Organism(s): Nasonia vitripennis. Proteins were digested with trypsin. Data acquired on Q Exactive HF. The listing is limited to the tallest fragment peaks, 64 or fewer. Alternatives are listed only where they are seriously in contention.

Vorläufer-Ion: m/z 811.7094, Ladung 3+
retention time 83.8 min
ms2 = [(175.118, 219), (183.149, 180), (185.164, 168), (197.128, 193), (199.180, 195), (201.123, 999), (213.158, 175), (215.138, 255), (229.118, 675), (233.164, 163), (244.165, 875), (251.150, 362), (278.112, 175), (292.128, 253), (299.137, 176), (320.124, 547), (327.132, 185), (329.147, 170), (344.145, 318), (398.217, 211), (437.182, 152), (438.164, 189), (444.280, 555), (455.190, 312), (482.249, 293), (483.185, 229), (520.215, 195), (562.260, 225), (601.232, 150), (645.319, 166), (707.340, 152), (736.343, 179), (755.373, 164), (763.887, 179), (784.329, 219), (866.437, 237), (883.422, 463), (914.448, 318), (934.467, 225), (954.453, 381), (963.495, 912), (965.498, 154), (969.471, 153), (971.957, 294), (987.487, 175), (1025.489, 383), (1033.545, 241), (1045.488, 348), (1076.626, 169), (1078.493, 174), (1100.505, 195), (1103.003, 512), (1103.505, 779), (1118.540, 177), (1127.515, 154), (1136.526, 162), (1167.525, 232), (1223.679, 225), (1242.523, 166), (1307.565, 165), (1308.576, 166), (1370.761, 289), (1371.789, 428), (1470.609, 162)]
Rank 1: VEDFDWDRPFYPGFW(+31.99)PSLK
Confidence: highly likely
Competing matches: none found
Chemical formula: C118H153N25O32
Theoretical neutral mass: 2432.1113 Da
Error: -2.0 ppm
Intensity explained: 42%
Protein match: Uncharacterized protein (100118565, A0A7M6UW47)
Precursor neutral mass: 2432.106 Da
Fragment annotation: {"a2": 201.12, "b2": 229.12, "b3": 344.15, "y4": 444.28, "y8++": 482.25, "PGFW(+31.99) internal": 520.22, "PFYPG internal": 562.26, "y5-NH3": 645.32, "y12-NH3++": 755.37, "y12++": 763.89, "y7": 866.44, "y14++": 914.45, "y8": 963.50, "y15++": 971.96, "y16++": 1045.49, "y17++": 1103.00, "y17++ 13C": 1103.51, "y18++": 1167.53, "b10": 1307.57, "b10 13C": 1308.58}